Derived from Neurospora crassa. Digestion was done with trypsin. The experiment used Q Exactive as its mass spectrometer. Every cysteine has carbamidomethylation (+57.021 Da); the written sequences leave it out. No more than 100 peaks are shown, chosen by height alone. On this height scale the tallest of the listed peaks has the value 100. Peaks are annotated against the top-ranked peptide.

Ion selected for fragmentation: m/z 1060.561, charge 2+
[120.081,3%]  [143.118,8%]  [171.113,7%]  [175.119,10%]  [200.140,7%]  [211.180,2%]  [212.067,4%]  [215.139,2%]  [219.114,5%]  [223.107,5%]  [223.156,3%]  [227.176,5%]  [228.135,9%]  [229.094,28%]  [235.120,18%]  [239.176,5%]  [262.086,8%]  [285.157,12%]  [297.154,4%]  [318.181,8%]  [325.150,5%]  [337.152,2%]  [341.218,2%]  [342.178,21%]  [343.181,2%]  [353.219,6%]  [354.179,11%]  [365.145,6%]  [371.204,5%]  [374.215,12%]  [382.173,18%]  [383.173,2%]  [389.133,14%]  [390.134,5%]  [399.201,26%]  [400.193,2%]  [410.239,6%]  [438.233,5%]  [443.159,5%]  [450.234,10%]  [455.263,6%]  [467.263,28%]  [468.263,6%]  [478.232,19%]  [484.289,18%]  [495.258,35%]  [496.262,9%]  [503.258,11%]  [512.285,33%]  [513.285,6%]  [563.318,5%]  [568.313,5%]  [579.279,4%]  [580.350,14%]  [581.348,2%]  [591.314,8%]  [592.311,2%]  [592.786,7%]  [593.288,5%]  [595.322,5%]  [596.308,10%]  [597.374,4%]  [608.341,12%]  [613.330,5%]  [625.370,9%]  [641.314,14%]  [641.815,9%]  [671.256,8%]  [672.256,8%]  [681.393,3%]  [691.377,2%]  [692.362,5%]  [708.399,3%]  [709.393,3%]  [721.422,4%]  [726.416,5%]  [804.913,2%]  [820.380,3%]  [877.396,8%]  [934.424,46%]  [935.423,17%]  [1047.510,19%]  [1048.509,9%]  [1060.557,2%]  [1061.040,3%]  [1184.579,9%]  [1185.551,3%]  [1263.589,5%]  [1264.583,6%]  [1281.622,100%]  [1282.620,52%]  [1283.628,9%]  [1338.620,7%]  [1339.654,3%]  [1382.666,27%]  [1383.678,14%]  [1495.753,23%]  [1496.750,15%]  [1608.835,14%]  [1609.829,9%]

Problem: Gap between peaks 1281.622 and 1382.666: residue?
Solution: The spacing of 101.044 matches threonine (T), whose residue mass is 101.048.

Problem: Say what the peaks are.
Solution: 175.119: y1 +R; 374.215: y3 +AQ; 503.258: y4 +E; 820.380: y7 +STE; 877.396: y8 +G; 934.424: y9 +G; 1047.510: y10 +I; 1184.579: y11 +H; 592.786: y11++; 1281.622: y12 +P; 641.314: y12++; 1382.666: y13 +T; 1495.753: y14 +L; 1608.835: y15 +I; 804.913: y15++; 171.113: b2 +GL; 285.157: b3 +N; 399.201: b4 +N; 512.285: b5 +I; 625.370: b6 +I; 1264.583: y12-NH3; 382.173: b4-NH3; 495.258: b5-NH3; 608.341: b6-NH3; 721.422: b7-NH3; 143.118: a2; 371.204: a4; 484.289: a5; 597.374: a6; 1060.557: parent++; 200.140: internal LN-CO; 215.139: internal LT; 227.176: internal II; 228.135: internal LN; 229.094: internal NN; 235.120: internal PH; 341.218: internal NII; 342.178: internal LNN; 455.263: internal LNNI; 343.181: internal LNN 13C; 383.173: b4-NH3 13C; 496.262: b5-NH3 13C; 513.285: b5 13C; 593.288: y11++ 13C; 641.815: y12++ 13C; 935.423: y9 13C; 1048.509: y10 13C; 1282.620: y12 13C; 1283.628: y12 13C2; 1383.678: y13 13C; 1496.750: y14 13C; 1609.829: y15 13C

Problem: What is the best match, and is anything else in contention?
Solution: GLNNIILTPHIGGSTEEAQR
Estimated confidence: 99%